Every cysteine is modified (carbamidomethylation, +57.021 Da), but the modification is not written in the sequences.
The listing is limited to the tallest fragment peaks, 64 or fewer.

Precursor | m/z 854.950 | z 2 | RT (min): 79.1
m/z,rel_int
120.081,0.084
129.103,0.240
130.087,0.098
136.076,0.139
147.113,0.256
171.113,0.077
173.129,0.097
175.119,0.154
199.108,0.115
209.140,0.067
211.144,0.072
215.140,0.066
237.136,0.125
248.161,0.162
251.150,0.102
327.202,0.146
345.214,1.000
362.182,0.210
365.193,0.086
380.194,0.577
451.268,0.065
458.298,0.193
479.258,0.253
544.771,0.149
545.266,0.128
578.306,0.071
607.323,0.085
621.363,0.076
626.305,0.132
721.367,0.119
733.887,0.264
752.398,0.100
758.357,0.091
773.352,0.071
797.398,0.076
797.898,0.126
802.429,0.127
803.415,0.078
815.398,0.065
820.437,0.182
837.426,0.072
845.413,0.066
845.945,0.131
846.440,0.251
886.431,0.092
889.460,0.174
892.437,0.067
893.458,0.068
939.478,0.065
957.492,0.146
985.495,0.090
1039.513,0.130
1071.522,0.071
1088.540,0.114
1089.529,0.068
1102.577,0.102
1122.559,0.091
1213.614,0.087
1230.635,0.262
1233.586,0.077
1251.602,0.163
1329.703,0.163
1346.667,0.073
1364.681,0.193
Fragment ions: 147.113 = y1 +K; 248.161 = y2 +T; 345.214 = y3 +P; 458.298 = y4 +L; 621.363 = y5 +Y; 752.398 = y6 +M; 889.460 = y7 +H; 1102.577 = y9 +NV; 1230.635 = y10 +Q; 1329.703 = y11 +V; 733.887 = y12^2+ +H; 380.194 = b3 +ELH; 479.258 = b4 +V; 607.323 = b5 +Q; 721.367 = b6 +N; 820.437 = b7 +V; 957.492 = b8 +H; 1088.540 = b9 +M; 544.771 = b9^2+; 1251.602 = b10 +Y; 626.305 = b10^2+; 1364.681 = b11 +L; 129.103 = y1-18; 130.087 = y1-17; 327.202 = y3-18; 1213.614 = y10-17; 362.182 = b3-18; 802.429 = b7-18; 803.415 = b7-17; 939.478 = b8-18; 1071.522 = b9-17; 1233.586 = b10-18; 1346.667 = b11-18; 215.140 = a2; 451.268 = a4; 845.945 = parent-18^2+; 846.440 = parent-17^2+; 171.113 = int(PT-28); 199.108 = int(PT); 209.140 = int(HV-28); 211.144 = int(LP); 237.136 = int(HV); 251.150 = int(LH); 365.193 = int(HVQ); 136.076 = imm Y
Potential peptides:
#1 ELHVQNVHMYLPTK (probable, 90%)
Modified residues: none
Molecular formula: C77H121N21O21S
Cleavages seen: 12 of 13
Residues whose order the peaks leave open: E1-L2

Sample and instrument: Derived from Homo sapiens. Sample conditions: run type: fraction series; strain: HEK293; material: cells; dose: 250 µg peptide; fraction: 06. Cleaved with trypsin. Fragment ions were generated by HCD.